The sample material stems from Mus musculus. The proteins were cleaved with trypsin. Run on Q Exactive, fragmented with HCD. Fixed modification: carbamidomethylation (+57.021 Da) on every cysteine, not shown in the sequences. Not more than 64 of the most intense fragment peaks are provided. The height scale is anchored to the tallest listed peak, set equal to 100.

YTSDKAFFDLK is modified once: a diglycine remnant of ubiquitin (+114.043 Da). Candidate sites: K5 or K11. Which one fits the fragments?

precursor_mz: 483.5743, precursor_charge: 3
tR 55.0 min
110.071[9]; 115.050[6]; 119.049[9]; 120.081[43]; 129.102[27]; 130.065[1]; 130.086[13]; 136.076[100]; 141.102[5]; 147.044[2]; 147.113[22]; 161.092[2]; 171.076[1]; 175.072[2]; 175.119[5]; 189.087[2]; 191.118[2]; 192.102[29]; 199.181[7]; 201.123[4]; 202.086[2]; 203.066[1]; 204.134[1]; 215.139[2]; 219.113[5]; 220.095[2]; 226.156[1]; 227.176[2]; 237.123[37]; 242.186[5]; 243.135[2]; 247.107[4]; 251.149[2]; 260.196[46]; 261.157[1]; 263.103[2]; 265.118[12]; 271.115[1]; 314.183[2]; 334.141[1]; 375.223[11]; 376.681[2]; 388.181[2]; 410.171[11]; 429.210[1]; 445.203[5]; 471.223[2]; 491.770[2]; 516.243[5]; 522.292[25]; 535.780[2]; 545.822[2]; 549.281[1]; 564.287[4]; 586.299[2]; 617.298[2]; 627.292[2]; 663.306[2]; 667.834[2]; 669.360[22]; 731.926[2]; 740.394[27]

K5 carries the modification: YTSDK[GG]AFFDLK. Localization to K5 is in line with y2 at 260.196, y4 at 522.292 and y6 at 740.394; localization to K11 is not.

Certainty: 99%
Explained peaks:
120.081  imm(F)
129.102  y1-H2O
130.086  y1-NH3
136.076  imm(Y)
147.113  y1
161.092  internal TS-CO
171.076  internal TS-H2O
175.072  internal SD-CO
189.087  internal TS
191.118  internal AF-CO
203.066  internal SD
219.113  internal AF
237.123  a2
242.186  y2-H2O
247.107  b2-H2O
260.196  y2
263.103  internal FD
265.118  b2
314.183  internal K[GG]A
334.141  b3-H2O
375.223  y3
410.171  internal FFD
429.210  internal DK[GG]A
445.203  internal SDK[GG]
491.770  y7²⁺
516.243  internal SDK[GG]A
522.292  y4
549.281  y8²⁺
669.360  y5
740.394  y6